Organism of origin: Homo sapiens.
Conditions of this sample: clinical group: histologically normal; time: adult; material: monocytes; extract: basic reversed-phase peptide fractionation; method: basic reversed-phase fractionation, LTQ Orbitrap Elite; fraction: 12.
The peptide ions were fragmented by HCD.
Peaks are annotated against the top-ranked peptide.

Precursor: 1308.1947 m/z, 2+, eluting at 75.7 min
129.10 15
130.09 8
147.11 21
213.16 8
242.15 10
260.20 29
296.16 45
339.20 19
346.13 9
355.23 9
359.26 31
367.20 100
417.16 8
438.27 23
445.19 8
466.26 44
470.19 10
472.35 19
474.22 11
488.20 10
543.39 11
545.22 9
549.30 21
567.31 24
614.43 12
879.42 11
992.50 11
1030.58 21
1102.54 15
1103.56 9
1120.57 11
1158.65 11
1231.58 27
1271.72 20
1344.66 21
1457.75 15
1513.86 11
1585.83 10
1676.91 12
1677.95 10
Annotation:
b4	367.20
b3	296.16
b5	466.26
y3	359.26
y2	260.20
b11	1231.58
b6	567.31
a5	438.27
b6-H2O	549.30
b12	1344.66
y1	147.11
y10	1030.58
y12	1271.72
a4	339.20
y4	472.35
y1-H2O	129.10
b10	1102.54
b13	1457.75
y15	1676.91
y6	614.43
internal TEDK	474.22
y5	543.39
internal LQ	242.15
internal TED	346.13
internal ILQ	355.23
y1-NH3	130.09
internal VTED	445.19
internal IV	213.16
internal SVDD	417.16
Likeliest peptide: [Gln->pyro-Glu]-QLAAVTEDKYEILQSVDDAAIVIK (confident)
Molecular formula: C117H191N27O40; Precursor mass error: +0.3 ppm; Matched intensity: 84%; Bond coverage: 16 of 23; Protein: Interleukin enhancer-binding factor 3 (ILF3, Q12906); Protein positions: 135-158; Taxon: Homo sapiens; Precursor neutral mass: 2614.375 Da; Order not shown by the fragments: Q1-A3, E7-K9, S15-D18